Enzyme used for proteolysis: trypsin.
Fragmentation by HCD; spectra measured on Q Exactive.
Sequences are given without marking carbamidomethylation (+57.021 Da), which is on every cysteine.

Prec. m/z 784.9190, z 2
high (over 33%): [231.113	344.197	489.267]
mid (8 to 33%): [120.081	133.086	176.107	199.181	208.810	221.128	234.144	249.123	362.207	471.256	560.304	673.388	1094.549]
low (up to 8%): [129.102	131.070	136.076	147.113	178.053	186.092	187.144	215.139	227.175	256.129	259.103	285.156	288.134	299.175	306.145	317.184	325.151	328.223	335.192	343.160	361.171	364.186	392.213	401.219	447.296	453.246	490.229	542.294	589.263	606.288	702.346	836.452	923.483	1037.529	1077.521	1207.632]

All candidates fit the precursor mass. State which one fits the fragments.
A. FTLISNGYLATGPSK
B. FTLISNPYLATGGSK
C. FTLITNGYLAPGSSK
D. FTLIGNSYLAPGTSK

D - FTLIGNSYLAPGTSK.

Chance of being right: 0.99
Ions assigned:
y1	147.113
y2	234.144
y3	335.192
y4	392.213
y5	489.267
y6	560.304
y7	673.388
y8	836.452
y9	923.483
y10	1037.529
y11	1094.549
y12	1207.632
b2	249.123
b3	362.207
y1-H2O	129.102
y3-H2O	317.184
y5-H2O	471.256
y6-H2O	542.294
y11-NH3	1077.521
b2-H2O	231.113
b3-H2O	344.197
a2	221.128
internal-TL-CO	187.144
internal-LI-CO	199.181
internal-TL	215.139
internal-LI	227.175
internal-PGT	256.129
internal-GNS	259.103
internal-IGN	285.156
internal-TLI	328.223
internal-PGTS	343.160
internal-SYL	364.186
F immonium	120.081
Y immonium	136.076